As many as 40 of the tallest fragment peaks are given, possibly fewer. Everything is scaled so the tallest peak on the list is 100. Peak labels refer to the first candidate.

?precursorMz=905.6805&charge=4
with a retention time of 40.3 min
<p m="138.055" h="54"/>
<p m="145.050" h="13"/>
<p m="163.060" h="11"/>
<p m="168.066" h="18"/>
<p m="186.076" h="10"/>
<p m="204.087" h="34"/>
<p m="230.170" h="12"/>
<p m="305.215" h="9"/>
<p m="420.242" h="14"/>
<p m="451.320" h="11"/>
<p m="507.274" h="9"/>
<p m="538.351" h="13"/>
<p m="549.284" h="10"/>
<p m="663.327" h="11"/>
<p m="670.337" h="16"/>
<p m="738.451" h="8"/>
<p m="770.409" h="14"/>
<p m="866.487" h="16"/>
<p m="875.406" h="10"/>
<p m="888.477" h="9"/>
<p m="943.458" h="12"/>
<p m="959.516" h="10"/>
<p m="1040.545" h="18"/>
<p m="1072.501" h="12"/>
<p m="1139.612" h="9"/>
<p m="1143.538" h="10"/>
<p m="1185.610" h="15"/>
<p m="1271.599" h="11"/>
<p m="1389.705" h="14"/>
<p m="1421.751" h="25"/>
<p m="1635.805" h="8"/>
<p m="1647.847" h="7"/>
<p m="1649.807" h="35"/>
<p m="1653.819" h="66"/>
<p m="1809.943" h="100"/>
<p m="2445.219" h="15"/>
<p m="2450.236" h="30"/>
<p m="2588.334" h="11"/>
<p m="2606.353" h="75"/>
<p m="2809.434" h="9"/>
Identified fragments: 138.055: HexNAc fragment | 168.066: HexNAc-2H2O | 186.076: HexNAc-H2O | 204.087: HexNAc | 305.215: intact tag | 549.284: b2 | 663.327: b3 | 875.406: b5 | 1421.751: b7 | 1647.847: b9 | 2606.353: Y1 | 2809.434: Y2
Peptide: [TMTpro]-EDNPDK[TMTpro]NPEAPLN[Glycan:HexNAc2Hex5]VSR - 90%
Modified residues: a TMTpro tag on the N-terminus, a TMTpro tag on K6 and an N-glycan of composition HexNAc2Hex5 on N13
Formula: C136[13C]14H245N27[15N]4O70
Error: +0.4 ppm
Backbone bonds with an ion: 5 of 15
Protein match: Semaphorin-7A (Sema7a, A6J4Y5)
Residues the ladder does not order: E1-D2, P4-D5, K6-N7, P8-E9, A10-R16

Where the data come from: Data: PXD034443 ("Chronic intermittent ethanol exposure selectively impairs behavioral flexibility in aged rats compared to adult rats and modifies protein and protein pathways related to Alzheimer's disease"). The sample analysed here came from Rattus norvegicus. Recorded for this sample: material: hippocampus; time: young adult (8 weeks old at start); tmt mix: ethanol gavage and water gavage rats; fraction: 13. enzyme=trypsin. MS used: Q Exactive HF.